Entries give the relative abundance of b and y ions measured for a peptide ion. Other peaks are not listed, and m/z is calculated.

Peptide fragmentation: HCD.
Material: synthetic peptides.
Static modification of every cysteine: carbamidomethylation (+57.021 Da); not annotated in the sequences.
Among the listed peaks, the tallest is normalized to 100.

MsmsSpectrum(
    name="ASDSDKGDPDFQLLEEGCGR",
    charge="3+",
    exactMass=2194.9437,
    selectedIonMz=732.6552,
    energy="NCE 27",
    msms={707.278: (100, "y6"), 820.362: (79, "y7"), 632.260: (55, "b12^2+"), 933.446: (45, "y8"), 578.235: (45, "y5"), 449.193: (41, "y4"), 688.802: (39, "b13^2+"), 988.385: (36, "b10"), 776.306: (27, "b8"), 1263.512: (26, "b12"), 1135.454: (23, "b11"), 568.231: (20, "b11^2+"), 1376.596: (10, "b13"), 745.344: (9, "b14^2+"), 1061.504: (8, "y9"), 392.171: (6, "y3"), 232.140: (5, "y2"), 531.256: (5, "y9^2+"), 159.076: (4, "b2"), 410.685: (4, "y7^2+"), 467.227: (3, "y8^2+"), 604.257: (3, "b6"), 494.696: (3, "b10^2+"), 809.865: (3, "b15^2+")}
)

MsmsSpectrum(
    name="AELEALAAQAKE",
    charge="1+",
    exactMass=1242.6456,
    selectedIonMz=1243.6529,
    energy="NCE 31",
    msms={514.251: (100, "b5"), 698.372: (87, "b7"), 627.335: (82, "b6"), 546.288: (82, "y5"), 617.325: (66, "y6"), 314.171: (64, "b3"), 769.409: (51, "b8"), 475.251: (44, "y4"), 443.214: (38, "b4"), 730.409: (30, "y7"), 276.155: (30, "y2"), 801.446: (26, "y8"), 968.505: (24, "b10"), 347.193: (23, "y3"), 897.468: (21, "b9"), 201.087: (20, "b2"), 1043.573: (11, "y10"), 930.489: (8, "y9"), 1096.600: (3, "b11"), 1172.616: (2, "y11")}
)

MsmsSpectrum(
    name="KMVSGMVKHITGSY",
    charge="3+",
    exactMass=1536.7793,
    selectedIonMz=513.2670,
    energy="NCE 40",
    msms={182.081: (100, "y1"), 269.113: (26, "y2"), 503.265: (8, "b5"), 634.305: (7, "b6"), 260.143: (7, "b2"), 359.211: (6, "b3"), 805.420: (5, "y7"), 733.374: (5, "b7"), 677.325: (4, "y6"), 499.767: (4, "b9^2+"), 998.527: (4, "b9"), 446.243: (3, "b4"), 590.295: (3, "y11^2+"), 1179.583: (3, "y11"), 861.469: (3, "b8"), 556.309: (2, "b10^2+"), 326.135: (2, "y3"), 431.238: (2, "b8^2+")}
)

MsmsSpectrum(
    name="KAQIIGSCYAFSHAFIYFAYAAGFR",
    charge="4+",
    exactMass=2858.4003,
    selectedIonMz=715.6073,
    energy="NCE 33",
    msms={521.283: (100, "y5"), 684.346: (95, "y6"), 841.411: (82, "b15^2+"), 450.246: (81, "y4"), 897.953: (67, "b16^2+"), 755.383: (54, "y7"), 767.877: (51, "b14^2+"), 979.485: (48, "b17^2+"), 379.209: (41, "y3"), 175.119: (29, "y1"), 902.452: (23, "y8"), 110.071: (22, "H immonium"), 732.359: (19, "b13^2+"), 1053.019: (15, "b18^2+"), 554.366: (12, "b5"), 441.282: (10, "b4"), 1088.538: (8, "b19^2+"), 322.187: (7, "y2"), 858.450: (6, "b8")}
)

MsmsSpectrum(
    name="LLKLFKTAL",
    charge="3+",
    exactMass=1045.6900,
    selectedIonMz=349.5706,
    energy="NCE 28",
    msms={692.434: (100, "y6"), 410.768: (76, "y7^2+"), 579.350: (62, "y5"), 432.282: (48, "y4"), 467.310: (45, "y8^2+"), 132.102: (42, "y1"), 820.529: (21, "y7"), 355.270: (18, "b3"), 203.139: (13, "y2"), 227.175: (8, "b2"), 304.187: (7, "y3"), 468.354: (7, "b4"), 458.305: (5, "b8^2+"), 615.423: (4, "b5")}
)

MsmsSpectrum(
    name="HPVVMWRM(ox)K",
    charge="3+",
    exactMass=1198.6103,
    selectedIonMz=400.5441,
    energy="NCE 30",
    msms={866.438: (100, "y6"), 531.783: (92, "y8^2+"), 767.369: (84, "y5"), 235.119: (66, "b2"), 433.256: (62, "b4"), 636.329: (59, "y4"), 334.187: (53, "b3"), 433.722: (27, "y6^2+"), 147.113: (25, "y1"), 965.506: (25, "y7"), 450.249: (24, "y3"), 483.257: (22, "y7^2+"), 384.188: (18, "y5^2+"), 527.260: (14, "b8^2+"), 564.296: (13, "b5"), 453.742: (11, "b7^2+"), 318.668: (9, "y4^2+"), 294.148: (8, "y2"), 750.376: (7, "b6"), 217.132: (2, "b4^2+")}
)